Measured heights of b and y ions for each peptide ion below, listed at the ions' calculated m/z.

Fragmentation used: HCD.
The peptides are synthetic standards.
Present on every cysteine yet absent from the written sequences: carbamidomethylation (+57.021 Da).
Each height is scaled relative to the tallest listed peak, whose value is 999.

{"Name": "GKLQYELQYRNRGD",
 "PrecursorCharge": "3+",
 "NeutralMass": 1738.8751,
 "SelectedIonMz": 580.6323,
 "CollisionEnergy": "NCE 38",
 "Mz": [134.045, 186.124, 191.066, 299.208, 347.167, 390.691, 427.266, 454.720, 461.210, 511.262, 562.293, 575.784, 617.311, 657.315, 697.365, 721.345, 777.887],
 "RelativeIntensity": [10, 609, 20, 200, 30, 20, 10, 30, 60, 230, 30, 150, 10, 629, 10, 699, 999],
 "annotation": ["y1", "b2", "y2", "b3", "y3", "y6++", "b4", "y7++", "y4", "y8++", "b9++", "y9++", "y5", "y10++", "b11++", "y11++", "y12++"]}

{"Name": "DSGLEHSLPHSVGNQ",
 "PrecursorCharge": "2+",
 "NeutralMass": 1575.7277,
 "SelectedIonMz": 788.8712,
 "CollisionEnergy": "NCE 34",
 "Mz": [147.076, 203.066, 260.088, 261.119, 318.141, 373.172, 417.209, 420.198, 468.725, 502.214, 504.241, 537.254, 538.268, 580.770, 630.304, 639.273, 641.300, 658.815, 659.331, 687.842, 715.837, 726.305, 731.358, 738.353, 839.389, 851.437, 936.442, 938.469, 1073.501, 1075.528, 1160.533, 1204.571, 1316.623, 1430.666],
 "RelativeIntensity": [763, 107, 430, 344, 354, 301, 215, 21, 43, 172, 247, 730, 204, 827, 75, 548, 344, 236, 172, 54, 236, 709, 64, 999, 784, 129, 215, 247, 172, 215, 86, 54, 21, 21],
 "annotation": ["y1", "b2", "b3", "y2", "y3", "b4", "y4", "b8++", "b9++", "b5", "y5", "b10++", "y10++", "b11++", "b12++", "b6", "y6", "b13++", "y12++", "y13++", "b14++", "b7", "y14++", "y7", "b8", "y8", "b9", "y9", "b10", "y10", "b11", "y11", "b13", "b14"]}

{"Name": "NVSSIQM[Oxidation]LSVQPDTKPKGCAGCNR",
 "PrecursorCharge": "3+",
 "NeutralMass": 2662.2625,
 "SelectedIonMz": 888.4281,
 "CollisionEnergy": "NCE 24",
 "Mz": [214.119, 301.151, 624.800, 730.840, 776.361, 794.870, 844.404, 887.920, 889.445, 944.462, 1017.980, 1019.451, 1082.009, 1138.551, 1182.067, 1225.583],
 "RelativeIntensity": [77, 15, 46, 108, 15, 31, 46, 108, 999, 92, 77, 31, 138, 31, 46, 123],
 "annotation": ["b2", "b3", "y11++", "y13++", "b7", "y14++", "y15++", "y16++", "b8", "y17++", "y18++", "y9", "y19++", "y20++", "y21++", "y22++"]}